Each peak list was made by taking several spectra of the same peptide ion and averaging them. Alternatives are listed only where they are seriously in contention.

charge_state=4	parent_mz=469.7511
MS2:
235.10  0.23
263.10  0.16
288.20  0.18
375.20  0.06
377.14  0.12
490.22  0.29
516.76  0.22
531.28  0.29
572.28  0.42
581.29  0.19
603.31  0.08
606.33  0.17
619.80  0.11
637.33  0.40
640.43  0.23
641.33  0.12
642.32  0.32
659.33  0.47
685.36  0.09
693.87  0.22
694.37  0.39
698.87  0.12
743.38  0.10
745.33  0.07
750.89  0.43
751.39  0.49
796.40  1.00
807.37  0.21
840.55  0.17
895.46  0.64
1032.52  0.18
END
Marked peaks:
| m/z | ion |
|---|---|
| 288.20 | y2 |
| 531.28 | y4 |
| 659.33 | y5 |
| 796.40 | y6 |
| 895.46 | y7 |
| 1032.52 | y8 |
| 516.76 | y8^2 |
| 637.33 | y10^2 |
| 693.87 | y11^2 |
| 750.89 | y12^2 |
| 490.22 | b4 |
| 603.31 | b5 |
| 641.33 | y5-H2O |
| 642.32 | y5-NH3 |
| 572.28 | y9-NH3^2 |
| 685.36 | y11-NH3^2 |
| 235.10 | DF-CO internal |
| 263.10 | DF internal |
| 375.20 | FNL internal |
| 377.14 | DFN internal |
| 751.39 | y12^2+i |
Peptide call: LDFNLLQHVHQNELR (99%)
PTMs: none | Theoretical neutral mass: 1874.9751 Da | Matched intensity: 78% | Backbone bonds with an ion: 9 of 14

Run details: The material is from Zea mays. Fragmentation = CID.